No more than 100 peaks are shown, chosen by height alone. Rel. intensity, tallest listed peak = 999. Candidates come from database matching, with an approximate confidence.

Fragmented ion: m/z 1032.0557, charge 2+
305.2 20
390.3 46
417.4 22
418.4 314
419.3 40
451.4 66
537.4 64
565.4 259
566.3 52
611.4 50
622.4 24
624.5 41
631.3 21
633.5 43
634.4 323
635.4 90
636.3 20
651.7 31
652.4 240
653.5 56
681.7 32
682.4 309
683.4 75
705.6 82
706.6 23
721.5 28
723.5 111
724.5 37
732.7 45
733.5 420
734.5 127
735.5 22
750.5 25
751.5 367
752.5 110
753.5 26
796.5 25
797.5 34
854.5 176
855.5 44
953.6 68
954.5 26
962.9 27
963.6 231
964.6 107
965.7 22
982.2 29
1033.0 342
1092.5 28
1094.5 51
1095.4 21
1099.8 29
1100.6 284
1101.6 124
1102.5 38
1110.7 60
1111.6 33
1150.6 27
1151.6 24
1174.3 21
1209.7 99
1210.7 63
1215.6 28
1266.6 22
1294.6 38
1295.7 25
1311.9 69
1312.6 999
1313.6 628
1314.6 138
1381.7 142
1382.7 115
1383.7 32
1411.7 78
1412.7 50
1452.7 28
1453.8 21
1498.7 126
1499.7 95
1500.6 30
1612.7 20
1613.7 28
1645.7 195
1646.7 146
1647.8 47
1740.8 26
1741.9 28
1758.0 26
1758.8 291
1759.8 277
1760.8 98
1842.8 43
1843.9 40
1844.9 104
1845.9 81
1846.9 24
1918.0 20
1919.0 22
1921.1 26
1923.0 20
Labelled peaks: 451.4 = y1 +K[iTRAQ8plex], 611.4 = y2 +C[Carbamidomethyl], 682.4 = y3 +A, 797.5 = y4 +D, 854.5 = y5 +G, 953.6 = y6 +V, 1100.6 = y7 +F, 1215.6 = y8 +D, 1312.6 = y9 +P, 1498.7 = y11 +SV, 1645.7 = y12 +F, 418.4 = b1 +[iTRAQ8plex]-L, 565.4 = b2 +F, 652.4 = b3 +S, 751.5 = b4 +V, 963.6 = b6 +PD, 1110.7 = b7 +F, 1209.7 = b8 +V, 1381.7 = b10 +GD, 1452.7 = b11 +A, 634.4 = b3-H2O, 733.5 = b4-H2O, 390.3 = a1, 537.4 = a2, 624.5 = a3, 723.5 = a4, 419.3 = b1 iso1, 566.3 = b2 iso1, 635.4 = b3-H2O iso1, 653.5 = b3 iso1, 683.4 = y3 iso1, 734.5 = b4-H2O iso1, 752.5 = b4 iso1, 855.5 = y5 iso1, 954.5 = y6 iso1, 964.6 = b6 iso1, 1101.6 = y7 iso1, 1111.6 = b7 iso1, 1210.7 = b8 iso1, 1313.6 = y9 iso1, 1382.7 = b10 iso1, 1453.8 = b11 iso1, 1499.7 = y11 iso1, 1646.7 = y12 iso1
Match: [iTRAQ8plex]-LFSVPDFVGDAC[Carbamidomethyl]K[iTRAQ8plex] 0.99
PTMs: an iTRAQ 8-plex tag on the N-terminus, carbamidomethylation on C12 and an iTRAQ 8-plex tag on K13; Elemental formula: C80[13C]14H147N21[15N]2O26S; Calculated mass: 2062.1019 Da; Precursor error: -2.4 ppm; Intensity explained: 71%; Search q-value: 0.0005; Protein match: Major vault protein (Mvp, Q62667); Protein positions: 561-573

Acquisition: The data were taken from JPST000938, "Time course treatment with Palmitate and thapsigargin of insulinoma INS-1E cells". Material from Rattus rattus was analysed. Recorded for this sample: material: INS-1E insulinoma cells; strain: INS-1E. Digestion of the proteins employed trypsin. Tandem mass spectra were obtained on LTQ Orbitrap Velos by means of CID fragmentation. Fragments were measured at unit resolution, so match them within 0.5 m/z.